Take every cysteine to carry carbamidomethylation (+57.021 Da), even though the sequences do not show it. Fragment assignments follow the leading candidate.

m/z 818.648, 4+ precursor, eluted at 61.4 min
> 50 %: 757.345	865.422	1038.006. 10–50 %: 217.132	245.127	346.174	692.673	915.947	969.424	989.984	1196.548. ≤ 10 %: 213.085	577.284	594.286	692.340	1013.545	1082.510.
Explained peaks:
m/z 865.422: y(14)^2+
m/z 1038.006: y(17)^2+
m/z 757.345: b(6)
m/z 915.947: y(15)^2+
m/z 1196.548: b(10)
m/z 969.424: b(8)
m/z 217.132: internal PF-28
m/z 692.673: y(17)^3+ 13C
m/z 346.174: internal PFT
m/z 245.127: internal PF
m/z 692.340: y(17)^3+
m/z 1082.510: b(9)
m/z 594.286: b(5)
m/z 213.085: internal PD
m/z 1013.545: y(8)
m/z 577.284: y(14)^3+
Rank 1: VLHDEYPDLNPFTPFDEIDKAPEERQR via the M+1 peak - 90%
Elemental formula: C146H216N38O48; Monoisotopic mass: 3269.5629 Da; Cleavages seen: 8 of 26; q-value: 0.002; Order not fixed by the main ion series: V1-E5, P7-D8, P11-F12, P14-D19, K20-R27

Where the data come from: Proteolytic enzyme: trypsin. The spectra were recorded on Q Exactive.